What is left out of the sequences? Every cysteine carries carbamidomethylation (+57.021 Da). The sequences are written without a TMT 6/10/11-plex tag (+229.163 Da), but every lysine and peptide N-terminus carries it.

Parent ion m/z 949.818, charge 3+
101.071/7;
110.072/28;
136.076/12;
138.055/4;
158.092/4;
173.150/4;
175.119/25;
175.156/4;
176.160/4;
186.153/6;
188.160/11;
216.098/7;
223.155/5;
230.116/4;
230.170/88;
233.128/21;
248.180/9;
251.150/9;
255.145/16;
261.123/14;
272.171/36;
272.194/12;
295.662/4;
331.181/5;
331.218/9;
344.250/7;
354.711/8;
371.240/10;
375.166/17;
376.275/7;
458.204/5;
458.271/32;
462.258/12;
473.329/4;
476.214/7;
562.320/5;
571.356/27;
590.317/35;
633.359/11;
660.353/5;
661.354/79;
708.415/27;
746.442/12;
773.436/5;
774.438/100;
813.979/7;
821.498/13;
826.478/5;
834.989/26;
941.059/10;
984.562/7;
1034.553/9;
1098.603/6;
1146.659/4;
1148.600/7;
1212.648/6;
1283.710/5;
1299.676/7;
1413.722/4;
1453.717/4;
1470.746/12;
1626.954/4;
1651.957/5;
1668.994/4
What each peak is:
y1 175.12
y2 272.17
y3 371.24
y4 458.27
y5 571.36
y6 708.42
y6^2+ 354.71
y7 821.50
y8 984.56
y9 1098.60
y10 1212.65
y11 1299.68
y12 1413.72
y13 1470.75
b1 331.22
b2 462.26
b3 590.32
b4 661.35
b5 774.44
b7 1034.55
b8 1148.60
y1-NH3 158.09
y2-NH3 255.15
y13-NH3 1453.72
a3 562.32
a4 633.36
a5 746.44
internal NT 216.10
internal LH-CO 223.16
internal PY-CO 233.13
internal LH 251.15
internal PY 261.12
internal PYN 375.17
internal PYNT 476.21
Q immonium 101.07
H immonium 110.07
Y immonium 136.08
intact tag 230.17
Ranked matches:
1) TMQALPYNTQGNSNNYLHLSVPR - 99%
Mods: only the fixed ones
Formula: C121[13C]4H196N35[15N]O38S
Calculated mass: 2846.4337 Da
Matched intensity: 81%
Protein: Complement C3 (C3, Q2UVX4)
Position in protein: 438-460
Species: Bos taurus
Observed mass: 2846.432 Da
Stretches of unproven order: P6-Y7, T9-Q10

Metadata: Sample species: Bos taurus. Sample conditions: material: serum. The sample was digested using trypsin. Data were collected on Q Exactive.